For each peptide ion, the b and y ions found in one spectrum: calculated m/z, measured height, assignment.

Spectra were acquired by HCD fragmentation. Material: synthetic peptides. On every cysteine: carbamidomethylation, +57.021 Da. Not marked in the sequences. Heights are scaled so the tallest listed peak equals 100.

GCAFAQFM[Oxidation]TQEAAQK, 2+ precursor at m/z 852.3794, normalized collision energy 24
147.113,17% [y1]
218.059,23% [b2]
275.171,18% [y2]
289.096,71% [b3]
346.208,33% [y3]
417.246,30% [y4]
436.165,31% [b4]
507.202,35% [b5]
535.253,2% [y9^2]
546.288,23% [y5]
599.282,5% [y10^2]
634.801,10% [y11^2]
635.261,19% [b6]
674.347,14% [y6]
708.335,30% [y12^2]
743.853,21% [y13^2]
775.394,36% [y7]
782.329,16% [b7]
823.869,3% [y14^2]
922.430,52% [y8]
929.364,9% [b8]
1030.412,3% [b9]
1069.498,100% [y9]
1158.471,5% [b10]
1197.557,79% [y10]
1268.594,78% [y11]
1287.513,9% [b11]
1358.550,9% [b12]
1415.662,24% [y12]
1429.588,7% [b13]
1486.699,8% [y13]
1557.646,7% [b14]

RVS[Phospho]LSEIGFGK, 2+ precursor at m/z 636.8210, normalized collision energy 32
147.113,31% [y1]
204.134,100% [y2]
256.177,14% [b2]
261.158,2% [y5^2]
351.203,34% [y3]
408.224,59% [y4]
423.175,3% [b3]
433.213,3% [b7^2]
521.308,33% [y5]
536.259,5% [b4]
623.291,3% [b5]
650.351,5% [y6]
737.383,12% [y7]
752.334,22% [b6]
850.467,14% [y8]
865.418,13% [b7]
922.439,29% [b8]
1017.465,4% [y9]
1069.508,14% [b9]
1126.529,8% [b10]

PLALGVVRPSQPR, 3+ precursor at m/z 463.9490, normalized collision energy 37
175.119,6% [y1]
211.144,18% [b2]
272.172,5% [y2]
282.181,9% [b3]
292.661,1% [y5^2]
370.712,2% [y6^2]
420.246,2% [y7^2]
469.780,2% [y8^2]
487.262,1% [y4]
498.291,21% [y9^2]
554.833,24% [y10^2]
584.315,30% [y5]
590.352,100% [y11^2]
646.893,68% [y12^2]
839.485,2% [y7]